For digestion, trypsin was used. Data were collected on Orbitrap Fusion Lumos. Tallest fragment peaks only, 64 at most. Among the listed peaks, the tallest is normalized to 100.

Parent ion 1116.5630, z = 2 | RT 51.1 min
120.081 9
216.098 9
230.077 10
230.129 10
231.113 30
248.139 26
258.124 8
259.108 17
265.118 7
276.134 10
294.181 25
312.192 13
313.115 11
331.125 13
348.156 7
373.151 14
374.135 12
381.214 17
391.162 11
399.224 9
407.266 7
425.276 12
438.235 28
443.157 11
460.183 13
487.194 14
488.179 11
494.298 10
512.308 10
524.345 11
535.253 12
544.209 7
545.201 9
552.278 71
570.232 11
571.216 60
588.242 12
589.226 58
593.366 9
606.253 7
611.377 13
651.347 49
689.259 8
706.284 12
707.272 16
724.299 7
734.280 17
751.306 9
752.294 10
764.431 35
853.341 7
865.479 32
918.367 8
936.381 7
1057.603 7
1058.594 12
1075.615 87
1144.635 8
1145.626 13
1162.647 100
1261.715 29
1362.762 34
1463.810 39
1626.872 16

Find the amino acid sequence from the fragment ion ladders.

A precursor at m/z 1116.5630 with charge 2+ means a neutral mass of 2231.111 Da.

y ions in order from the C-terminus, measured from water plus a proton (19.018):
y2 294.181: +275.163 = tentatively F + K, order unknown
y3 381.214: +87.033 = S
y4 438.235: +57.021 = G
y5 552.278: +114.043 = N
y6 651.347: +99.069 = V
y7 764.431: +113.084 = L/I
y8 865.479: +101.048 = T
y10 1075.615: +210.136 = tentatively L/I + P, order unknown
y11 1162.647: +87.032 = S
y12 1261.715: +99.068 = V
y13 1362.762: +101.047 = T
y14 1463.810: +101.048 = T
y15 1626.872: +163.062 = Y
Taking the last y ion from MH+ leaves 605.25 = a gap that this step does not resolve

In the b series, reading runs from the N-terminus and begins at a proton (1.007):
b2 276.134: +275.127 = tentatively F + Q, or K + M(+15.99), order unknown
b3 391.162: +115.028 = D
b5 606.253: +215.091 = tentatively N + T, or Q + S, order unknown

Combined: [275.127]D[215.091]YTTVS[210.136]TLVNGS[275.163]. These steps give only the mass of each gap. L stands for leucine or isoleucine, which have the same mass.

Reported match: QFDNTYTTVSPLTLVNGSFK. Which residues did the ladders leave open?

QF accounts for the 275.127 gap (calc. 275.127).
NT accounts for the 215.091 gap (calc. 215.091).
PL accounts for the 210.136 gap (calc. 210.137).
FK accounts for the 275.163 gap (calc. 275.163).
The whole peptide comes to 2231.111 Da, against 2231.111 measured.

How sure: 0.99
Peak labels: 294.181 is y2, 381.214 is y3, 438.235 is y4, 552.278 is y5, 651.347 is y6, 764.431 is y7, 865.479 is y8, 1075.615 is y10, 1162.647 is y11, 1261.715 is y12, 1362.762 is y13, 1463.810 is y14, 1626.872 is y15, 276.134 is b2, 391.162 is b3, 606.253 is b5, 535.253 is y5-NH3, 1057.603 is y10-H2O, 1058.594 is y10-NH3, 1144.635 is y11-H2O, 1145.626 is y11-NH3, 258.124 is b2-H2O, 259.108 is b2-NH3, 373.151 is b3-H2O, 374.135 is b3-NH3, 487.194 is b4-H2O, 488.179 is b4-NH3, 588.242 is b5-H2O, 589.226 is b5-NH3, 751.306 is b6-H2O, 752.294 is b6-NH3, 853.341 is b7-NH3, 248.139 is a2, 216.098 is int NT, 230.077 is int DN, 265.118 is int TY, 312.192 is int PLT, 313.115 is int DNT-H2O, 331.125 is int DNT, 399.224 is int SPLT, 425.276 is int PLTL, 524.345 is int PLTLV, 120.081 is immonium F